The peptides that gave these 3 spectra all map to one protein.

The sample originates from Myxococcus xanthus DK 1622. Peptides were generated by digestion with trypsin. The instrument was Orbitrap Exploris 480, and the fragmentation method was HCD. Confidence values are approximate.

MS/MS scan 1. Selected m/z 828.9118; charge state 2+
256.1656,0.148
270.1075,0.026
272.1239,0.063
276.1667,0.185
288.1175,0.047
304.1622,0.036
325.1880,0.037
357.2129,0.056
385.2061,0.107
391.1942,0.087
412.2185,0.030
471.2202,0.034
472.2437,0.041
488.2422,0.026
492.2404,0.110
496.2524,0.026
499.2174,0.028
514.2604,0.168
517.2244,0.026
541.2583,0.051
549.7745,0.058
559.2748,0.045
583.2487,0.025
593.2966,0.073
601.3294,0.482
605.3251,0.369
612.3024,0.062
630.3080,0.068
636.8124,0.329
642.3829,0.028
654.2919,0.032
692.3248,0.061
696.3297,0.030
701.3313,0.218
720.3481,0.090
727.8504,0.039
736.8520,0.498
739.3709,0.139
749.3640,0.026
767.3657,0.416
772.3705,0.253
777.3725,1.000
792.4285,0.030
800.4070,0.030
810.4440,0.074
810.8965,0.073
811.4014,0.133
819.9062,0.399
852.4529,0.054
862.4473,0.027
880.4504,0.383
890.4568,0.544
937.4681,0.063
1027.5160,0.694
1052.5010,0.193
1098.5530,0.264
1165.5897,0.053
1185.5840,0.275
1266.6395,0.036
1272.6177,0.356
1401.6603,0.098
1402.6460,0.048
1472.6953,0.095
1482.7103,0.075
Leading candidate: LAAESSAHIGDLTSER
Probability: 99%
Ions assigned: {"b(3)+": 256.1656, "int. AES-H2O": 270.1075, "int. AAE": 272.1239, "int. AES": 288.1175, "y(2)+": 304.1622, "a(4)+": 357.2129, "b(4)+": 385.2061, "y(3)+": 391.1942, "b(5)+": 472.2437, "y(4)+": 492.2404, "y(9)++": 514.2604, "b(6)-H2O+": 541.2583, "y(10)++": 549.7745, "b(6)+": 559.2748, "y(11)++": 593.2966, "y(5)+": 605.3251, "b(7)-H2O+": 612.3024, "b(7)+": 630.3080, "y(12)++": 636.8124, "y(13)-H2O++": 692.3248, "y(13)++": 701.3313, "y(6)+": 720.3481, "y(14)-H2O++": 727.8504, "y(14)++": 736.8520, "a(8)+": 739.3709, "b(8)-H2O+": 749.3640, "b(8)+": 767.3657, "y(15)++": 772.3705, "y(7)+": 777.3725, "p-H2O++": 819.9062, "a(9)+": 852.4529, "b(9)-H2O+": 862.4473, "b(9)+": 880.4504, "y(8)+": 890.4568, "b(10)+": 937.4681, "y(9)+": 1027.5160, "b(11)+": 1052.5010, "y(10)+": 1098.5530, "b(12)+": 1165.5897, "y(11)+": 1185.5840, "b(13)+": 1266.6395, "y(12)+": 1272.6177, "y(13)+": 1401.6603, "y(14)+": 1472.6953, "b(15)+": 1482.7103}

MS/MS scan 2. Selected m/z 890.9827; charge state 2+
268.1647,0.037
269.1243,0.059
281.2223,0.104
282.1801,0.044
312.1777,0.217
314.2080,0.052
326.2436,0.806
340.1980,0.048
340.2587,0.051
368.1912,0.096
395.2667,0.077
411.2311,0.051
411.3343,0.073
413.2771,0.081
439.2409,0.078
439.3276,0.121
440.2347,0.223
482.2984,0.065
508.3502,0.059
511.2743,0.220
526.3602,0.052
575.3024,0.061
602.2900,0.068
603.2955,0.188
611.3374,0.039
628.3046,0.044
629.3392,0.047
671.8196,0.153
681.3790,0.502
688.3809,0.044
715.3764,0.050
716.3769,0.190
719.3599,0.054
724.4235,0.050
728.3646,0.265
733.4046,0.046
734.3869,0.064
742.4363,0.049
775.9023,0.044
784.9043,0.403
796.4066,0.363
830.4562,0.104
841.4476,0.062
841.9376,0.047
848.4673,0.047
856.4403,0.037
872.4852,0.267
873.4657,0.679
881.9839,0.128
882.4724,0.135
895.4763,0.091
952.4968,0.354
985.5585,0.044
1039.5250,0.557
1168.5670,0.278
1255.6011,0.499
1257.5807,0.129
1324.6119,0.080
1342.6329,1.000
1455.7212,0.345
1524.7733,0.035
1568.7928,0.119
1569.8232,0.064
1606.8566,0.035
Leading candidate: VLLLSSESGVDGLAQHR
Probability: 99%
Ions assigned: {"y(2)+": 312.1777, "int. LLS": 314.2080, "b(3)+": 326.2436, "int. LLL": 340.2587, "a(4)+": 411.3343, "b(4)+": 439.3276, "y(3)+": 440.2347, "b(5)-H2O+": 508.3502, "y(4)+": 511.2743, "b(5)+": 526.3602, "y(12)++": 628.3046, "y(13)++": 671.8196, "y(6)+": 681.3790, "y(14)-H2O++": 719.3599, "b(7)-H2O+": 724.4235, "y(14)++": 728.3646, "b(7)+": 742.4363, "y(15)-H2O++": 775.9023, "y(15)++": 784.9043, "y(7)+": 796.4066, "y(16)++": 841.4476, "p-H2O++": 881.9839, "p-NH3++": 882.4724, "y(8)+": 895.4763, "y(9)+": 952.4968, "b(10)+": 985.5585, "y(10)+": 1039.5250, "y(11)+": 1168.5670, "y(12)+": 1255.6011, "y(13)-H2O+": 1324.6119, "y(13)+": 1342.6329, "y(14)+": 1455.7212, "y(15)+": 1568.7928, "b(16)+": 1606.8566}

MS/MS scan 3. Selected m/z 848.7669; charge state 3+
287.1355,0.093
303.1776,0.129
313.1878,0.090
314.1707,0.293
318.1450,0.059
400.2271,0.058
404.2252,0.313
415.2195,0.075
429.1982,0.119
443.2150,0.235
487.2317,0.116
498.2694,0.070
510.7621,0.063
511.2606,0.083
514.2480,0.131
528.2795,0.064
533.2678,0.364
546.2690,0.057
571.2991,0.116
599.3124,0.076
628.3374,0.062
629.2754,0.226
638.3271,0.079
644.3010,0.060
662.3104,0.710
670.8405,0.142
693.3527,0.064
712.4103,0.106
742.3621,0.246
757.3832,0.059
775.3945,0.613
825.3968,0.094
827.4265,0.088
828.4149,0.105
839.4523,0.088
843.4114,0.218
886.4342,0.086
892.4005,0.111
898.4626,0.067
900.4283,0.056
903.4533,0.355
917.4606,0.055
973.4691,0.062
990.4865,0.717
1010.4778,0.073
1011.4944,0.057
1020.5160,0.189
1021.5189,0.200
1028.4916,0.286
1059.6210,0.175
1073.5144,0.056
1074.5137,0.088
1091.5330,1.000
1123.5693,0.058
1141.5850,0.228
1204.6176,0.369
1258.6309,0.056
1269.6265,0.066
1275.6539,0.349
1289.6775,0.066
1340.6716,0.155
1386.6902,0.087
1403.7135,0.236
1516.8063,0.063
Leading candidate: AELEADLTGQIQALTSQLEETQR
Probability: 99%
Ions assigned: {"int. TGQ": 287.1355, "y(2)+": 303.1776, "int. IQA": 313.1878, "b(3)+": 314.1707, "y(3)+": 404.2252, "a(4)+": 415.2195, "int. LEAD": 429.1982, "b(4)+": 443.2150, "y(8)-NH3++": 487.2317, "b(5)+": 514.2480, "y(4)+": 533.2678, "y(9)++": 546.2690, "b(6)+": 629.2754, "y(11)++": 638.3271, "y(5)-H2O+": 644.3010, "y(5)+": 662.3104, "y(12)-H2O++": 693.3527, "b(7)+": 742.3621, "y(6)-H2O+": 757.3832, "y(6)+": 775.3945, "b(8)-H2O+": 825.3968, "b(8)+": 843.4114, "y(7)-NH3+": 886.4342, "b(9)+": 900.4283, "y(7)+": 903.4533, "y(8)+": 990.4865, "b(10)-H2O+": 1010.4778, "b(10)+": 1028.4916, "y(9)-H2O+": 1073.5144, "y(9)-NH3+": 1074.5137, "y(9)+": 1091.5330, "b(11)-H2O+": 1123.5693, "b(11)+": 1141.5850, "y(10)+": 1204.6176, "y(11)-NH3+": 1258.6309, "b(12)+": 1269.6265, "y(11)+": 1275.6539, "b(13)+": 1340.6716, "y(12)-NH3+": 1386.6902, "y(12)+": 1403.7135, "y(13)+": 1516.8063}

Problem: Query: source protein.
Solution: Adventurous-gliding motility protein Z (aglZ, Q1D823).

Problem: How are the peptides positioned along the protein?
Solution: VLLLSSESGVDGLAQHR (79-95), AELEADLTGQIQALTSQLEETQR (604-626), LAAESSAHIGDLTSER (873-888).

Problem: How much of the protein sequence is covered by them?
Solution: They cover 56 of 1395 residues (4%).